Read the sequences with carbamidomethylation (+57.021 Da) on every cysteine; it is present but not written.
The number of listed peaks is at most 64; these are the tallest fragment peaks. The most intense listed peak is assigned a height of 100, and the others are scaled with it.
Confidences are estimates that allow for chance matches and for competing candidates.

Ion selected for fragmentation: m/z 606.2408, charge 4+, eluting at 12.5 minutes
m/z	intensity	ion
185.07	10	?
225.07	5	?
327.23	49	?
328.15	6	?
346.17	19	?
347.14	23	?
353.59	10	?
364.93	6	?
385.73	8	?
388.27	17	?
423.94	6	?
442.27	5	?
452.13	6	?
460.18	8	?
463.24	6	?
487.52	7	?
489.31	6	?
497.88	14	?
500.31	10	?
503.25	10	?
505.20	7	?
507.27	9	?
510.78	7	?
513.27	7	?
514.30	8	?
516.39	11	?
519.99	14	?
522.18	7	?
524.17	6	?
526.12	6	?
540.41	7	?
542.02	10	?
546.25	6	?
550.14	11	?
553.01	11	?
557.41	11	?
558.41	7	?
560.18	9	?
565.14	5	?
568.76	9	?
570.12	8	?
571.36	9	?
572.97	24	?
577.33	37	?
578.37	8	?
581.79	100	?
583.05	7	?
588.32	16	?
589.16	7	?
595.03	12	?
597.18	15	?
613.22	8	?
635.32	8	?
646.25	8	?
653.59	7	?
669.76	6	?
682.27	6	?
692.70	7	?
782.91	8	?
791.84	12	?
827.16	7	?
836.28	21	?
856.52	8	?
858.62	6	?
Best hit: none found

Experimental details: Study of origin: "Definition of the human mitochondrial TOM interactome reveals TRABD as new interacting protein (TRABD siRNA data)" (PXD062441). The sample was taken from Homo sapiens. Sample details: strain: HEK293 Flp-In T-REx; material: whole cell lysate; medium: SILAC DMEM high glucose with 10% dialyzed FBS; time: 72 h after siRNA transfection; silac mix: TRABD siRNA versus non-targeting siRNA. The peptides result from digestion with trypsin. Instrument: Orbitrap Ascend (fragmentation by HCD). Expect fragment mass errors of up to 0.5 m/z.